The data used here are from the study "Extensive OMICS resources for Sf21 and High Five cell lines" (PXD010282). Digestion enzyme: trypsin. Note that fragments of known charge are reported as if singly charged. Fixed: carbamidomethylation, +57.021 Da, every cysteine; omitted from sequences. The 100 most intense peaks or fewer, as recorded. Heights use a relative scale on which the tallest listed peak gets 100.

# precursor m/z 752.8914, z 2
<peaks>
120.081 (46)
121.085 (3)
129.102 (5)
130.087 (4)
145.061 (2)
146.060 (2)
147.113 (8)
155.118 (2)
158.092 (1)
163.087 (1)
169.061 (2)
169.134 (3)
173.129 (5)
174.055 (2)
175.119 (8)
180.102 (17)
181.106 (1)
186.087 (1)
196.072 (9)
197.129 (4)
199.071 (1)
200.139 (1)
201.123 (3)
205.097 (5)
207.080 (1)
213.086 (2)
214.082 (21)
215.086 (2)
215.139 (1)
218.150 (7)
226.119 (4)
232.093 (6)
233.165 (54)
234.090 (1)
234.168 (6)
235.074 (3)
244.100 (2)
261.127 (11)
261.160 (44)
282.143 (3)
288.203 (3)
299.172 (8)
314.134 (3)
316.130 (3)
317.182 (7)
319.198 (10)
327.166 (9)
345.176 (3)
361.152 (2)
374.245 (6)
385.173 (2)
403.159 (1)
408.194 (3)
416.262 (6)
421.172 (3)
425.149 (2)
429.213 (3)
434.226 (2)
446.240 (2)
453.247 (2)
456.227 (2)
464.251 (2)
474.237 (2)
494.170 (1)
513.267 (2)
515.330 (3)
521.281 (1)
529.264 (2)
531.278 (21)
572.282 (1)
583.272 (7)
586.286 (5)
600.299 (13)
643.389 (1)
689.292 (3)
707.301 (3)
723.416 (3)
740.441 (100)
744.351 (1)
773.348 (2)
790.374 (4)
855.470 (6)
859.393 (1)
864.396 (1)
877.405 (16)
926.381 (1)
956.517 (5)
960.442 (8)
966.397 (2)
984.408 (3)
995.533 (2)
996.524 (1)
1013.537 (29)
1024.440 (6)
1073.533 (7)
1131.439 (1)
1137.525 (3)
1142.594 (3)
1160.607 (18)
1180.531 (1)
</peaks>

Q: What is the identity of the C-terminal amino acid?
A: Arginine, written R.

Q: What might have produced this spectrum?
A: GSSLFGTDPQVQLR
Posterior probability: 0.99

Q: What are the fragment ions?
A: 120.081 immonium F | 121.085 immonium F isotope | 145.061 b2+ | 158.092 y1-NH3+ | 173.129 internal-SL-CO | 175.119 y1+ | 201.123 internal-SL | 205.097 internal-FG | 213.086 internal-DP | 214.082 b3-H2O+ | 215.086 b3-H2O+ isotope | 226.119 internal-PQ | 232.093 b3+ | 233.165 internal-LF-CO | 234.168 internal-LF-CO isotope | 261.160 internal-LF | 288.203 y2+ | 314.134 internal-TDP | 317.182 a4+ | 327.166 b4-H2O+ | 345.176 b4+ | 416.262 y3+ | 421.172 internal-FGTD | 453.247 internal-PQVQ | 474.237 b5-H2O+ | 515.330 y4+ | 643.389 y5+ | 723.416 y6-NH3+ | 740.441 y6+ | 855.470 y7+ | 956.517 y8+ | 995.533 y9-H2O+ | 1013.537 y9+ | 1142.594 y10-H2O+ | 1160.607 y10+